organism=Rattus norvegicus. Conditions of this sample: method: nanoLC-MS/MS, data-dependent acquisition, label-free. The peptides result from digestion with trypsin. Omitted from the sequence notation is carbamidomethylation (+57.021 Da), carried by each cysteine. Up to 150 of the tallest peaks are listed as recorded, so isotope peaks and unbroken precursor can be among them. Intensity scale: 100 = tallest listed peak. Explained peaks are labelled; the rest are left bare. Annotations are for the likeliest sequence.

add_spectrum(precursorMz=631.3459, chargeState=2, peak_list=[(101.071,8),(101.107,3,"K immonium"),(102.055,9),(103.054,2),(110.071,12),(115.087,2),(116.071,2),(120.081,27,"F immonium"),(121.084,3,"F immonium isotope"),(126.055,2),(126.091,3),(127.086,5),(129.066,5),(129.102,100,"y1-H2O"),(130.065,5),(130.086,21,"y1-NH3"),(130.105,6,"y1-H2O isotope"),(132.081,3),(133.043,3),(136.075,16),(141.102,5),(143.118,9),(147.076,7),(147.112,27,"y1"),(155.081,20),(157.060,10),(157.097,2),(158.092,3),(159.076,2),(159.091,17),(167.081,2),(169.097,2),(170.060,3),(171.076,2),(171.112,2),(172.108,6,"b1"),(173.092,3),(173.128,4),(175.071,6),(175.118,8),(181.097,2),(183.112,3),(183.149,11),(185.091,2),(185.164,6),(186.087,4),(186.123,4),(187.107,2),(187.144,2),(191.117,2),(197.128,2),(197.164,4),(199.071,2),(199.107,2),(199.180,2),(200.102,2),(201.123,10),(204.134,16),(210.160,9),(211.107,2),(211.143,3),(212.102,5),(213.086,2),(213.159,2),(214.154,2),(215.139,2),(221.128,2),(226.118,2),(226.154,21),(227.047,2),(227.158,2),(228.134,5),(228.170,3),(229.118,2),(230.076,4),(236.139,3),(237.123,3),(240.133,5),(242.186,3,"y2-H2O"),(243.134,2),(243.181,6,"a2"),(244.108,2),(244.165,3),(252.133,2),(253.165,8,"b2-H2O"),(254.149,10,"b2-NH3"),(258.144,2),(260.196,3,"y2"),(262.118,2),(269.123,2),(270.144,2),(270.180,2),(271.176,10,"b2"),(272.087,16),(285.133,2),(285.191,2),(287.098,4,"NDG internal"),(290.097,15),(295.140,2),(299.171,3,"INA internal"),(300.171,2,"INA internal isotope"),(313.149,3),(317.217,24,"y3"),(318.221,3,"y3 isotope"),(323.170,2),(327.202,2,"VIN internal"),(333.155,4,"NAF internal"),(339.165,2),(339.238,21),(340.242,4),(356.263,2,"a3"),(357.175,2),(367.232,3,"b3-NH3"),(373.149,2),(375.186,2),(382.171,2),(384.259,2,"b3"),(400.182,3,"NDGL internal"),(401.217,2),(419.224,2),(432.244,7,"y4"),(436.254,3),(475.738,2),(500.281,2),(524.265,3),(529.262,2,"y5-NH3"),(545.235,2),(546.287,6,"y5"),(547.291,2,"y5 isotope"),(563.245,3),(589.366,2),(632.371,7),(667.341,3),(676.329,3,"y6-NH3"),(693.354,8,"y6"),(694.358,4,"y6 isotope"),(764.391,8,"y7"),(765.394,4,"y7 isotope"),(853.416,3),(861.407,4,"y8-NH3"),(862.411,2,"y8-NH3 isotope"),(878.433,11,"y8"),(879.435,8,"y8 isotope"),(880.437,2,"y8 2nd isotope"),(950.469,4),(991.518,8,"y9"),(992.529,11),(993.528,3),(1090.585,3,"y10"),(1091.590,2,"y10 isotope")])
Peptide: (carb)-KVINAFNDGLK
P(correct): 85%
Not ruled out: something else [15%]
Modifications: carbamylation on the N-terminus | Theoretical neutral mass: 1260.6826 Da | Intensity explained: 43% | Bond coverage: 10 of 10 | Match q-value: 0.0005 | Precursor neutral mass: 1260.677 Da